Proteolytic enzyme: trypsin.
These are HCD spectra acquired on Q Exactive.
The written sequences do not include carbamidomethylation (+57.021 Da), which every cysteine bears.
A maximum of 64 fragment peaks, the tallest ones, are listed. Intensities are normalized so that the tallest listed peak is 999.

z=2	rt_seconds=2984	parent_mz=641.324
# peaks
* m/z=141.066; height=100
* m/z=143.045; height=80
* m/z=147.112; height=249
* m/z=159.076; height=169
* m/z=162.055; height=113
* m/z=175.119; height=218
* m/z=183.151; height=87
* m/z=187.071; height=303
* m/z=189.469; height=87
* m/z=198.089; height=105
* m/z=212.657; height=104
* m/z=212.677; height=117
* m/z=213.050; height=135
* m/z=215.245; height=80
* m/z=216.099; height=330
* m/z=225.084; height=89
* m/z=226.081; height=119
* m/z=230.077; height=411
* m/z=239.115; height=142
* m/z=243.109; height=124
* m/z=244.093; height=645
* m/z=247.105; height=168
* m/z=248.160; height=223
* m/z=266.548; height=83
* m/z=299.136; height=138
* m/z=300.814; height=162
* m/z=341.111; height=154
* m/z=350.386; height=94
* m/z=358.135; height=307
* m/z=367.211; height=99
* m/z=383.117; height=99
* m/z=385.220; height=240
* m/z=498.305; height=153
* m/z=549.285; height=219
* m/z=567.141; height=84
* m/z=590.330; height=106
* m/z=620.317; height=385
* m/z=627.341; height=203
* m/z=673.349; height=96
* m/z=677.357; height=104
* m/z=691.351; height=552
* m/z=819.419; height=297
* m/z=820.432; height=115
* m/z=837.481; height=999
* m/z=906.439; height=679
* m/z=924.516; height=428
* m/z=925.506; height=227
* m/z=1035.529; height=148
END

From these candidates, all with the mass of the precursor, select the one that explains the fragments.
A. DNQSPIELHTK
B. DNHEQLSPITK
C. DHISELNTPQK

It is A, DNQSPIELHTK. Totals of matched b and y ions: 9 for A, 3 for B and 1 for C.

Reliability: 99%
Ion assignments:
147.112 → y1 +K
248.160 → y2 +T
385.220 → y3 +H
498.305 → y4 +L
627.341 → y5 +E
837.481 → y7 +PI
924.516 → y8 +S
230.077 → b2 +DN
358.135 → b3 +Q
367.211 → y3-H2O
213.050 → b2-NH3
341.111 → b3-NH3
590.330 → int. PIELH